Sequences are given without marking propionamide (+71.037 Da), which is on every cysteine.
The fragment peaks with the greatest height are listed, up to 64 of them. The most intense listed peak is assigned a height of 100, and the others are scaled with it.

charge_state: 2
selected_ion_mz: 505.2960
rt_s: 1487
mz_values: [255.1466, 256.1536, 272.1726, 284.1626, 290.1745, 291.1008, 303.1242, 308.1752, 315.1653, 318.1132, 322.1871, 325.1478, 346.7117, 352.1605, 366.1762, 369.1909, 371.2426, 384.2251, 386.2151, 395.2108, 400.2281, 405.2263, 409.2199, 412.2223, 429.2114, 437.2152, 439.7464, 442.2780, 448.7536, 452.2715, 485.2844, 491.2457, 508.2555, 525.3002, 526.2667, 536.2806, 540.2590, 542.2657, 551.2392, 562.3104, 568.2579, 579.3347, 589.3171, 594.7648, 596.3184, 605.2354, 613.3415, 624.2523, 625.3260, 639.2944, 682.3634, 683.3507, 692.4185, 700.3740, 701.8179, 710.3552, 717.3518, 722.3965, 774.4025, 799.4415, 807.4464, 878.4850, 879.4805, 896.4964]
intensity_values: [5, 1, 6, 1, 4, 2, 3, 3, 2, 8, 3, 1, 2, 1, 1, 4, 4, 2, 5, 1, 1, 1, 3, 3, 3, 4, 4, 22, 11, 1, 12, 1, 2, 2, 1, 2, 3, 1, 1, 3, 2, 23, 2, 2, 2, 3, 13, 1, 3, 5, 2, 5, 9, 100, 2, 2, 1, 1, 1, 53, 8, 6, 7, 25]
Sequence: IPVSQVNPR (0.99)
Formula: C44H76N14O13
Theoretical neutral mass: 1008.5716 Da
Precursor error: +5.8 ppm
Measured neutral mass: 1008.577 Da
Peptide ends: one end was not made by the enzyme
Fragment matches: y2-NH3 = 255.1466, y2 = 272.1726, PVS internal = 284.1626, VSQ internal = 315.1653, y3-NH3 = 369.1909, y3 = 386.2151, y7²⁺ = 400.2281, PVSQ internal = 412.2223, SQVN internal = 429.2114, y8-H2O²⁺ = 439.7464, y8²⁺ = 448.7536, y4 = 485.2844, b5 = 525.3002, y5-NH3 = 596.3184, y5 = 613.3415, y6-H2O = 682.3634, y6-NH3 = 683.3507, y6 = 700.3740, y7 = 799.4415, y8-H2O = 878.4850, y8 = 896.4964

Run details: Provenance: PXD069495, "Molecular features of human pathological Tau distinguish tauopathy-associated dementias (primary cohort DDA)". The specimen is from Homo sapiens. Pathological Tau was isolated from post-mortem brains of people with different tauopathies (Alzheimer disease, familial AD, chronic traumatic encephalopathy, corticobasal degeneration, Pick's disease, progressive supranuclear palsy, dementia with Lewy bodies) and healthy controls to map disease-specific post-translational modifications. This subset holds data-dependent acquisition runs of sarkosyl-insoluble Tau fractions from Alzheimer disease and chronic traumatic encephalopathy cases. Sample conditions: material: cerebral cortex; clinical group: Alzheimer disease; extract: sarkosyl-insoluble fraction. Digestion protease: trypsin. Recorded on timsTOF Pro.